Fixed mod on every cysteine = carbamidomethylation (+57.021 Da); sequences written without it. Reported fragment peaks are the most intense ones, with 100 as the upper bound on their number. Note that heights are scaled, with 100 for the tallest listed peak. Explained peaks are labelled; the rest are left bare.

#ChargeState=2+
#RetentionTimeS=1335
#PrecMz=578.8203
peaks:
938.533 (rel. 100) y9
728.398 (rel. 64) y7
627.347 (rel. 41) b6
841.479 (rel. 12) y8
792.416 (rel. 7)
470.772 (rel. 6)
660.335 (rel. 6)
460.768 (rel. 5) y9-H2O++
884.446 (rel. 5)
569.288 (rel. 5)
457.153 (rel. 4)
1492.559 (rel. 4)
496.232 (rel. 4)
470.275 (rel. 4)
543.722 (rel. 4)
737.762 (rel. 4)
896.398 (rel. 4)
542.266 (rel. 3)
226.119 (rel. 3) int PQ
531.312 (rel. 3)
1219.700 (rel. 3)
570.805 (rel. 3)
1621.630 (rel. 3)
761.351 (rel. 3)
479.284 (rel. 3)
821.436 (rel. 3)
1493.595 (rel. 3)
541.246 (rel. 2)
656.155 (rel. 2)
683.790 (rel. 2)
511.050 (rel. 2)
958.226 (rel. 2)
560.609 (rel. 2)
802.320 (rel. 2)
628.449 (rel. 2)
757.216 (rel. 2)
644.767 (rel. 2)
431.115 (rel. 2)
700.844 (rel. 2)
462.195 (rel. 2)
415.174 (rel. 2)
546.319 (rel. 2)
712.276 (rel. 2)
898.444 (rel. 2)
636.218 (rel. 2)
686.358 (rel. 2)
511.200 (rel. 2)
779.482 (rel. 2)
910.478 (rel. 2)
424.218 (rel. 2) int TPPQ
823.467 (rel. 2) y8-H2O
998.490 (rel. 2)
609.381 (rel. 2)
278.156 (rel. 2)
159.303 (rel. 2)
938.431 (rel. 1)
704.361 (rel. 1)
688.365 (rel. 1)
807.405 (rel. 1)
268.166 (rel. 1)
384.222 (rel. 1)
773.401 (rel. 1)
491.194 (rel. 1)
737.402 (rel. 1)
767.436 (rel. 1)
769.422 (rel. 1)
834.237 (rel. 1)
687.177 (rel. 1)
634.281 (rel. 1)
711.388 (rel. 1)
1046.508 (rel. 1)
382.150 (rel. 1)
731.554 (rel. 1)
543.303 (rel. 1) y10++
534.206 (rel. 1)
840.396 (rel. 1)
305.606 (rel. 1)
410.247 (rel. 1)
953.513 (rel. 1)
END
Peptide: AFPITPPQASK
Probability correct: 0.98
Modified residues: none
Formula: C54H85N13O15
Error: -2.4 ppm
Backbone bonds with an ion: 5 of 10
Observed mass: 1155.626 Da
Residues whose order the peaks leave open: T5-P6, P7-K11

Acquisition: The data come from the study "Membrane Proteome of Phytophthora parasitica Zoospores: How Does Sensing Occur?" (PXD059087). Biological source: Phytophthora nicotianae. Protease used: trypsin. The peptides were measured on timsTOF Pro.